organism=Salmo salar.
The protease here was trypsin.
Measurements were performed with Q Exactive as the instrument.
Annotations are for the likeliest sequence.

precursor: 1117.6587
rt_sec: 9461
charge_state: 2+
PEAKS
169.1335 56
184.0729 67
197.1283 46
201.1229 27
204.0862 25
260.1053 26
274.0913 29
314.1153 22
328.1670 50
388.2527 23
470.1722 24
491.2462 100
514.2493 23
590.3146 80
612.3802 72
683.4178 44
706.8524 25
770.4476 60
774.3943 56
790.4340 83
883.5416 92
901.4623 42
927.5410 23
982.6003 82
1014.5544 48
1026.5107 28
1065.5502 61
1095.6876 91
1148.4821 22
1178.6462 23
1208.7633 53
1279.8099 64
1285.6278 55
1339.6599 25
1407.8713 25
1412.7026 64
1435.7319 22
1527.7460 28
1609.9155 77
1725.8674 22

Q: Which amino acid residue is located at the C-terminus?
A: Arginine (R).

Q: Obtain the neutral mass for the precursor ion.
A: 2233.303 Da. Working: subtract the proton mass 1.00728 from the m/z, then multiply by 2.

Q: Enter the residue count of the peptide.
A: The peptide is 22 residues long.

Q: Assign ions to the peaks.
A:
m/z 612.3802: y5
m/z 683.4178: y6
m/z 770.4476: y7
m/z 883.5416: y8
m/z 982.6003: y9
m/z 1095.6876: y10
m/z 1208.7633: y11
m/z 1279.8099: y12
m/z 1407.8713: y14
m/z 1609.9155: y16
m/z 201.1229: b2
m/z 514.2493: int. PTLSD

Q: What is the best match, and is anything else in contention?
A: LSLPTLSDGAALLVLSAPNLLR
Estimated confidence: almost certain, 99%
Other candidates: -

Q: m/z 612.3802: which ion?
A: The peak at m/z 612.3802 is the ion y5, which here means the last 5 residues (PNLLR), charge 1+.